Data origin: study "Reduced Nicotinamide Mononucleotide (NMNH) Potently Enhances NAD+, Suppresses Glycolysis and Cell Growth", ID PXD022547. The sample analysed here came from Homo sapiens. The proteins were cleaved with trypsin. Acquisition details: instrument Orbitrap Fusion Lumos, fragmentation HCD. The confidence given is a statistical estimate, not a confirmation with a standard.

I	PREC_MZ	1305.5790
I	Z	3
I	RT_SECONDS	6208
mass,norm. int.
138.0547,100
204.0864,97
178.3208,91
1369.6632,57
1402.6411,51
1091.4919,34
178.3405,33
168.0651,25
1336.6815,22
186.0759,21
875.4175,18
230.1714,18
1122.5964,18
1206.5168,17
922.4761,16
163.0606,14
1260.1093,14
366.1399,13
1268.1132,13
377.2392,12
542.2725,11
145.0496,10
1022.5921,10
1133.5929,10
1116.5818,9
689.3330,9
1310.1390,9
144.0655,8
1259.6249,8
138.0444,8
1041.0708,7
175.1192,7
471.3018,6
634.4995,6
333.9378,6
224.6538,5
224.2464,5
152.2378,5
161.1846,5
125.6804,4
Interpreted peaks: 138.0547 [HexNAc fragment oxonium], 144.0655 [HexNAc fragment oxonium], 168.0651 [HexNAc-2H2O oxonium], 175.1192 [y1], 186.0759 [HexNAc-H2O oxonium], 204.0864 [HexNAc oxonium], 230.1714 [whole tag], 366.1399 [HexHexNAc oxonium], 377.2392 [b1], 542.2725 [y4], 689.3330 [y5], 875.4175 [y6], 1091.4919 [y8], 1116.5818 [b8-NH3], 1133.5929 [b8], 1206.5168 [y9], 1268.1132 [Y0(2+)], 1369.6632 [Y1(2+)], 1402.6411 [y11]
Ranked matches:
  (tmt)-FLN(HexNAc2Hex6)DSIVDPVDSEWFGFYR with an M+1 precursor (fairly confident)
Mods: a TMT 6/10/11-plex tag on the N-terminus and an N-glycan of composition HexNAc2Hex6 on N3
Molecular formula: C169[13C]4H254N27[15N]O74
Explained intensity: 64%
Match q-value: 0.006
Organism: Homo sapiens
Neutral mass: 3913.715 Da (M+1 peak)
Stretches of unproven order: L2-D8, P9-V10, S12-E13, G16-Y18